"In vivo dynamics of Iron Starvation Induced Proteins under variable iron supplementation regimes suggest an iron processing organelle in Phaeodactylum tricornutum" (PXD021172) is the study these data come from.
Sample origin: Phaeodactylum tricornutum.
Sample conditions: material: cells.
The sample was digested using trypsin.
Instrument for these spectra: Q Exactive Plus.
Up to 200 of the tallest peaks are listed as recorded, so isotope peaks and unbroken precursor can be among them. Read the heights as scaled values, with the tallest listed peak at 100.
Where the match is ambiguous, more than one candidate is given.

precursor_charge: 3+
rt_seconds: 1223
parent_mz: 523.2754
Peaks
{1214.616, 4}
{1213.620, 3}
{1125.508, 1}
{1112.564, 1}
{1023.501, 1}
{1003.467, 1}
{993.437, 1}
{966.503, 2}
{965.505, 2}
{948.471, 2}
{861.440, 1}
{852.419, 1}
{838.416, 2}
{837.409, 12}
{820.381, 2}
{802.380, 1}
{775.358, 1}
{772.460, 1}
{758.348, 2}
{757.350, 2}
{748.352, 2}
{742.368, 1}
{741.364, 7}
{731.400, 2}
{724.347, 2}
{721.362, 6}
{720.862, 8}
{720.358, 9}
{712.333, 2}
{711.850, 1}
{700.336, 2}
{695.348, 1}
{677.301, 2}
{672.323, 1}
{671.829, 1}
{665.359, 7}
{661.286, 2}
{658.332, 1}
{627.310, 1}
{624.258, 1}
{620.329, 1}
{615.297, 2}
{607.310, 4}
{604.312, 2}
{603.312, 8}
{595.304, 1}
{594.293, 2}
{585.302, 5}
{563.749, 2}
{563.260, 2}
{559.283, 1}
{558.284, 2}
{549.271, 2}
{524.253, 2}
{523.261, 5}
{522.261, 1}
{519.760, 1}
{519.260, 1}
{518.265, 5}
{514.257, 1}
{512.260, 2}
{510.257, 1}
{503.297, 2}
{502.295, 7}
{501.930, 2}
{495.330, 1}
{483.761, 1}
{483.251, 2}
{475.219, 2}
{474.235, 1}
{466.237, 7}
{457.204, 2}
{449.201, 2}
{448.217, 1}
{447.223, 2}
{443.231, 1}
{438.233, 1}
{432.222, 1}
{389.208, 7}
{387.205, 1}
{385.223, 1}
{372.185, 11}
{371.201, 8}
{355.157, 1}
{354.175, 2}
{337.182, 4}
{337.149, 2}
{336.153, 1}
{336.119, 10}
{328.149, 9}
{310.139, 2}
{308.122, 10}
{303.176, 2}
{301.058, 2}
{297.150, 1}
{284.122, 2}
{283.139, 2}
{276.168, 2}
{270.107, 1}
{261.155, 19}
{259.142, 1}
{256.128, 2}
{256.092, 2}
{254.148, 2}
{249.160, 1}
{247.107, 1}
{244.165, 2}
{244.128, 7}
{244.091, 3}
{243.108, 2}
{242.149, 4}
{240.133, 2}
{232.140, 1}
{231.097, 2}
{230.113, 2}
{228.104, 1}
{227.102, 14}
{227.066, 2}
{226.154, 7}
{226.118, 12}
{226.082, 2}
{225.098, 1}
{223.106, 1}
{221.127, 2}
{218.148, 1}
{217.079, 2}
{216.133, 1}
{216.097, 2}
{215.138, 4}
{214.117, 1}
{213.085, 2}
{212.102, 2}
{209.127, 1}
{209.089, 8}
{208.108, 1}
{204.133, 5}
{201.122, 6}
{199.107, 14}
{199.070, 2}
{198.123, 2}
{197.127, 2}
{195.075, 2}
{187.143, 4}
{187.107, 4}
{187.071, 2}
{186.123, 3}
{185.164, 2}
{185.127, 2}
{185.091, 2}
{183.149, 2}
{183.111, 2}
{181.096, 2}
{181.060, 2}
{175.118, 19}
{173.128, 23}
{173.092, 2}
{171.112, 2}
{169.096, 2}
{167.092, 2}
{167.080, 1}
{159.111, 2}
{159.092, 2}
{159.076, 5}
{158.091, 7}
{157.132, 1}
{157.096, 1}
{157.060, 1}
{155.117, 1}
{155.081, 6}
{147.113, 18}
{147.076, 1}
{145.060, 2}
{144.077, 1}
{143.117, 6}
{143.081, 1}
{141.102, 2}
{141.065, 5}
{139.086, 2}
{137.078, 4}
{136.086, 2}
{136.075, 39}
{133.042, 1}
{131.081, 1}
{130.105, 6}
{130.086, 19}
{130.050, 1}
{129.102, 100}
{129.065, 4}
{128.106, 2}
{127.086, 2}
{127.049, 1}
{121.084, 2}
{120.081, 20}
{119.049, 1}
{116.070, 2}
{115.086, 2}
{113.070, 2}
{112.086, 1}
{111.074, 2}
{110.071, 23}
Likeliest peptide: KPETFKD[Carbamidomethyl]YLQNK
Conf.: probable
Also possible: none
Chemical formula: C71H110N18O22 | Monoisotopic mass: 1566.8042 Da | Precursor error: +0.1 ppm | Bonds covered: 11 of 11 | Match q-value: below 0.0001 | Order not shown by the fragments: none
Fragment annotation:
147.11	y1
261.16	y2
131.08	y2++
389.21	y3
502.30	y4
665.36	y5
837.41	y6
965.51	y7
483.25	y7++
1112.56	y8
1213.62	y9
607.31	y9++
671.83	y10++
720.36	y11++
226.15	b2
603.31	b5
731.40	b6
129.10	y1-H2O
130.09	y1-NH3
244.13	y2-NH3
371.20	y3-H2O
372.19	y3-NH3
820.38	y6-NH3
948.47	y7-NH3
711.85	y11-NH3++
209.13	b2-NH3
337.18	b3-H2O
169.10	b3-H2O++
438.23	b4-H2O
585.30	b5-H2O
443.23	b7-H2O++
310.14	int PET-H2O
328.15	int PET
448.22	int FKD[Carbamidomethyl]
449.20	int D[Carbamidomethyl]YL
475.22	int PETF
775.36	int PETFKD[Carbamidomethyl]
120.08	imm. F
136.08	imm. Y
121.08	imm. F M+1
130.11	y1-H2O M+1
137.08	imm. Y M+1
503.30	y4 M+1
604.31	b5 M+1
720.86	y11++ M+1
721.36	y11++ M+2
838.42	y6 M+1
966.50	y7 M+1